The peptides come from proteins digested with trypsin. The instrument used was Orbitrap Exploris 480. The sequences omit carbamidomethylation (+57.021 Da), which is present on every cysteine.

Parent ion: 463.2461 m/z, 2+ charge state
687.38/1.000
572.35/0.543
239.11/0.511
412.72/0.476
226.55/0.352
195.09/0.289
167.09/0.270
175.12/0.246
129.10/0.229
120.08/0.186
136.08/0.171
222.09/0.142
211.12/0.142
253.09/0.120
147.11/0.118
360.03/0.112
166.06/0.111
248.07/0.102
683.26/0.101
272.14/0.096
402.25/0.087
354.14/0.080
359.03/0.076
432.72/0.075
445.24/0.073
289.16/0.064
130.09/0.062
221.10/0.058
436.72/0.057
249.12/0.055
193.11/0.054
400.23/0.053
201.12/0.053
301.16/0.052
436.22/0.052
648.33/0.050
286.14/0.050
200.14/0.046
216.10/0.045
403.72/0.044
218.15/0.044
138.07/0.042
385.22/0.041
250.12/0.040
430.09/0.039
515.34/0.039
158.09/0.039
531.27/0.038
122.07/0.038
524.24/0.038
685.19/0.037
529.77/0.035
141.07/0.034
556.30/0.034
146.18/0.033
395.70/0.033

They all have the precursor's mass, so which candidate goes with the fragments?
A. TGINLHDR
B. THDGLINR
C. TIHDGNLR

Which one? B, THDGLINR.

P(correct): 99%
Assignments: y1 at 175.12; y2 at 289.16; y3 at 402.25; y5 at 572.35; y6 at 687.38; y7++ at 412.72; b2 at 239.11; b3 at 354.14; b5 at 524.24; y1-NH3 at 158.09; y2-NH3 at 272.14; y3-NH3 at 385.22; y7-H2O++ at 403.72; b2-H2O at 221.10; a2 at 211.12; int(HD) at 253.09; int(DGL) at 286.14